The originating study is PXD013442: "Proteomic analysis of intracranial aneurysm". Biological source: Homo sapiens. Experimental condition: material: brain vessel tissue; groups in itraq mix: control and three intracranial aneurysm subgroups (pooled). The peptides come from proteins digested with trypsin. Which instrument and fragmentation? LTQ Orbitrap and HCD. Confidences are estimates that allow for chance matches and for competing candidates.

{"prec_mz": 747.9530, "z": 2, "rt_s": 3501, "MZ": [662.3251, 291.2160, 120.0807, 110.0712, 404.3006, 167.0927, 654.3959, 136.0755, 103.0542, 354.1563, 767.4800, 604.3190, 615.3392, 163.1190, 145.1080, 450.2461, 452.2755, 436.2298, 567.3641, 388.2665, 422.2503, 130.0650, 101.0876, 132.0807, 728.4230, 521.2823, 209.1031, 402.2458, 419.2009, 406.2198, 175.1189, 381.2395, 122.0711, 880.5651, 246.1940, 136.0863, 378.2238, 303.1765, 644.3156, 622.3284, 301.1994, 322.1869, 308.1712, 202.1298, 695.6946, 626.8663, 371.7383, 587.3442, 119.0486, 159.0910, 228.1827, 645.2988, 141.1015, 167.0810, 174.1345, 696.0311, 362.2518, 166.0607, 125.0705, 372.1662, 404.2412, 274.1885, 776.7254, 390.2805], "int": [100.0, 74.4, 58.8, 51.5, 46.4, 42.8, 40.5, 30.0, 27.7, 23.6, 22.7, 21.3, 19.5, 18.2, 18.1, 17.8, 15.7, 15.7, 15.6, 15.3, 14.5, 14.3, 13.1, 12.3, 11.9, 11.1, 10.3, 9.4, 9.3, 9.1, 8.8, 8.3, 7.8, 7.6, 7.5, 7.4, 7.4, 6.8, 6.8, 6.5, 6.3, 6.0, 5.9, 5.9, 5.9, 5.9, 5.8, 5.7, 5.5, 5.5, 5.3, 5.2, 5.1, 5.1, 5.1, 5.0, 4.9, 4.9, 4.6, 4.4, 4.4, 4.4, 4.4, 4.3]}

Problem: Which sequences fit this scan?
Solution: (itraq4)-VHAYIISYLK(itraq4) (prob. 99%)

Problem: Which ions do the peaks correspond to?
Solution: 110.0712 -> imm H, 136.0755 -> imm Y, 145.1080 -> intact tag, 274.1885 -> y1-NH3, 291.2160 -> y1, 372.1662 -> int(HAY), 381.2395 -> b2, 404.3006 -> y2, 452.2755 -> b3, 567.3641 -> y3, 587.3442 -> a4, 615.3392 -> b4, 654.3959 -> y4, 728.4230 -> b5, 767.4800 -> y5, 880.5651 -> y6

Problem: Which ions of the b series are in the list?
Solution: b2, b3, b4 and b5.